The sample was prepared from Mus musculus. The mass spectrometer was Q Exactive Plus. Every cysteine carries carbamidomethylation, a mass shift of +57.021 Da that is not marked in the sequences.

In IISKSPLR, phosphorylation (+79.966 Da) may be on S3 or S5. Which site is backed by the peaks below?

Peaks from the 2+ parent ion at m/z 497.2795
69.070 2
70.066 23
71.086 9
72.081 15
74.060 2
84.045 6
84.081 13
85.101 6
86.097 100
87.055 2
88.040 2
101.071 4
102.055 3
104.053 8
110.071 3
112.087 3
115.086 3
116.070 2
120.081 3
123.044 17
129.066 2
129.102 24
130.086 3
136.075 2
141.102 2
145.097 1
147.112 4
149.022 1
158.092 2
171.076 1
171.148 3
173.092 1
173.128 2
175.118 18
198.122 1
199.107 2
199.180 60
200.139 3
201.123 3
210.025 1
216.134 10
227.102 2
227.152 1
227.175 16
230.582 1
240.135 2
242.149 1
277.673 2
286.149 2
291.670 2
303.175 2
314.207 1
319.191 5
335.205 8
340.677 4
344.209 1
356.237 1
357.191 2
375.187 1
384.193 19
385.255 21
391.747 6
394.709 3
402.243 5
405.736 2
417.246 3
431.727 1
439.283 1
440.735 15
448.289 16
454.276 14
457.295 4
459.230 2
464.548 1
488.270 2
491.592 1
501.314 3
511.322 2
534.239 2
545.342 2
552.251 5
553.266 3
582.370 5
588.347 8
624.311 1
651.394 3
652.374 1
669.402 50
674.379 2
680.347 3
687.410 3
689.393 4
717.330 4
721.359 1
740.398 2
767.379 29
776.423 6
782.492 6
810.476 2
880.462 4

y5^2 at 340.677, y4 at 552.251 and y5 at 680.347 can be matched with the modification on S5, but not with it on S3. The modification is located at S5, i.e. IISKS[+79.9663]PLR.

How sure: 99%
Matched peaks:
175.12 → y1 +R
385.26 → y3 +PL
552.25 → y4 +S[+79.9663]
680.35 → y5 +K
340.68 → y5^2
767.38 → y6 +S
384.19 → y6^2
880.46 → y7 +I
440.74 → y7^2
227.18 → b2 +II
314.21 → b3 +S
158.09 → y1-NH3
454.28 → y4-H3PO4
534.24 → y4-H2O
582.37 → y5-H3PO4
669.40 → y6-H3PO4
335.21 → y6-H3PO4^2
375.19 → y6-H2O^2
782.49 → y7-H3PO4
391.75 → y7-H3PO4^2
431.73 → y7-H2O^2
511.32 → b5-H3PO4
199.18 → a2
448.29 → prec-H3PO4^2
488.27 → prec-H2O^2
173.13 → IS-CO internal
198.12 → SK-H2O internal
201.12 → IS internal
216.13 → SK internal
70.07 → imm P
84.08 → imm K-NH3
86.10 → imm L/I
112.09 → imm R-NH3